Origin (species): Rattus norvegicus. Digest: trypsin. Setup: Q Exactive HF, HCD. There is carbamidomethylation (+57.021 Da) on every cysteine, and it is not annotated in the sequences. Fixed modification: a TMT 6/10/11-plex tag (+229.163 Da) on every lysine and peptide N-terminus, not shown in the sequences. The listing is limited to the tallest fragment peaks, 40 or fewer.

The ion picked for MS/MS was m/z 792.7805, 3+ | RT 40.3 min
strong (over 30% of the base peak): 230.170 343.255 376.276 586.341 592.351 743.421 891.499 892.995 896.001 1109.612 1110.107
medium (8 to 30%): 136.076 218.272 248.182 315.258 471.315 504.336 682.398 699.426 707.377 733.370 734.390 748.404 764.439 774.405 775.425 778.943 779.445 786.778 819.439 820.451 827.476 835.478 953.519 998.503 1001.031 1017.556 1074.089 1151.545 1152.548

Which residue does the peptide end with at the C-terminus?
Residue: lysine (K).

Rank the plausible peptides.
LQDLQGEKDALDSEK (0.99)

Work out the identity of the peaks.
intact tag 230.170
a1+ 315.258
b1+ 343.255
y1+ 376.276
b2+ 471.315
b3+ 586.341
y3+ 592.351
y8++ 682.398
b4+ 699.426
y4+ 707.377
b9++ 743.421
y10++ 775.425
b10++ 778.943
b10++ iso1 779.445
prec-H2O+++ 786.778
b5+ 827.476
b11++ 835.478
y6+ 891.499
b12++ 892.995
y12++ 896.001
y13++ 953.519
b14++ 1001.031

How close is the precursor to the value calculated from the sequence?
The calculated m/z equals 792.7790; accordingly, the error equals +1.9 ppm.

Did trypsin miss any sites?
The peptide has 1, after K8.

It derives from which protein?
Protein diaphanous homolog 1 (Diaph1, F1M775), residues 513 to 527; it is shared, with other genes numbering 1.